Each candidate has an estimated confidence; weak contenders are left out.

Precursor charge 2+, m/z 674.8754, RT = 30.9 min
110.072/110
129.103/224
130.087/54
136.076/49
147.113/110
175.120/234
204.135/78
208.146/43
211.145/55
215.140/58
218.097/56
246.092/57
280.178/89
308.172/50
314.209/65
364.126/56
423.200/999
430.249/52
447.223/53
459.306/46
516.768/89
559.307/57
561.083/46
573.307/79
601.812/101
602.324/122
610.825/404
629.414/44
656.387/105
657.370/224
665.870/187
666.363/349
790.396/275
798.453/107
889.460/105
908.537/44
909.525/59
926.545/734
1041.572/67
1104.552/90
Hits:
- [Carbamidomethyl]-HLDPIRENLGK (55%)
- H[Carbamidomethyl]LDPIRENLGK (15%)
The site of the modification is ambiguous.
Ion assignments, assuming the first:
- y_1 +K, 147.11
- y_2 +G, 204.14
- y_8, 926.55
- y_9 +D, 1041.57
- b_2 +[Carbamidomethyl]-HL, 308.17
- b_3 +D, 423.20
- b_8++, 516.77
- b_9++ +L, 573.31
- y_1-H2O, 129.10
- y_1-NH3, 130.09
- y_8-H2O, 908.54
- y_8-NH3, 909.53
- a_2, 280.18
- p-H2O++, 665.87
- p-NH3++, 666.36
- PI internal, 211.15
- imm. H, 110.07

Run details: Derived from Homo sapiens. Sample details: strain: HEK293T; material: cells; genotype: overexpression of Flag-tagged human RIPK1; treatment: anti-Flag pull-down of Flag-RIPK1; extract: anti-Flag immunoprecipitate, in-gel tryptic digest. Protease used: trypsin. Recorded with HCD fragmentation (instrument: Orbitrap Fusion).